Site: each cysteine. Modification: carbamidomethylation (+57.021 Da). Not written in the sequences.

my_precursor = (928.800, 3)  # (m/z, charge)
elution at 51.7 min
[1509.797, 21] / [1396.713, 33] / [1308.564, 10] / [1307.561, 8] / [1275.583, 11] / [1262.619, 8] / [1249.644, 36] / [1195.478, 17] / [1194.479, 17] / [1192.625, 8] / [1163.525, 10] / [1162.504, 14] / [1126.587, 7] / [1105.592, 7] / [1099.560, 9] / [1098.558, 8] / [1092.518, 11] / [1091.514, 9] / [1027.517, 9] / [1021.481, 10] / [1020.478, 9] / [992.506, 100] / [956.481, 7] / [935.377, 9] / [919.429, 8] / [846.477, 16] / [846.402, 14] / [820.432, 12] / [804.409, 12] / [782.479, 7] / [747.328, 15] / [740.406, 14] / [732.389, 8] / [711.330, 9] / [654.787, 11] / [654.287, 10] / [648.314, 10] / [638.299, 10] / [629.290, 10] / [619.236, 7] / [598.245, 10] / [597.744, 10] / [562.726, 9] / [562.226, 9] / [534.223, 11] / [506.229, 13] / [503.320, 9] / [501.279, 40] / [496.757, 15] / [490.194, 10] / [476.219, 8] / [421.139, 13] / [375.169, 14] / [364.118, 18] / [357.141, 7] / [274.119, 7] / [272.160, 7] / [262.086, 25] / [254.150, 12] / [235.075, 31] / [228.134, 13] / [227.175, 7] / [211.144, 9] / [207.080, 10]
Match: M[Oxidation]SEGITGENLNILFGSIPYNDEKVK (99%)
Mods: oxidation on M1 | Calculated mass: 2783.3688 Da | Intensity explained: 54% | Bond coverage: 14 of 24 | Protein: M18 family aminopeptidase (Cthe_0726, A3DDD2) | Location: 222-246 | Taxon: Acetivibrio thermocellus
Fragment assignments: 503.32 = y4, 732.39 = y6, 992.51 = y8, 496.76 = y8^2+, 1105.59 = y9, 1192.63 = y10, 1249.64 = y11, 1396.71 = y12, 1509.80 = y13, 235.08 = b2, 364.12 = b3, 421.14 = b4, 534.22 = b5, 935.38 = b9, 1162.50 = b11, 1275.58 = b12, 357.14 = b4-CH4SO, 207.08 = a2, 506.23 = a5, 211.14 = internal IP, 227.18 = internal IL, 228.13 = internal NL, 254.15 = internal GIT-H2O, 272.16 = internal GIT, 375.17 = internal PYN, 490.19 = internal PYND, 619.24 = internal PYNDE, 747.33 = internal PYNDEK

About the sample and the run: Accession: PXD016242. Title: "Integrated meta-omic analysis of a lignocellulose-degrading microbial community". Recorded for this sample: organism: SEM1b microbial consortium (Ruminiclostridium thermocellum, Coprothermobacter proteolyticus, Methanothermobacter thermautotrophicus and others); material: cells from culture; medium: spruce cellulose medium; time: 23 h. Peptides were generated by digestion with trypsin. Fragmentation by HCD; spectra measured on Q Exactive.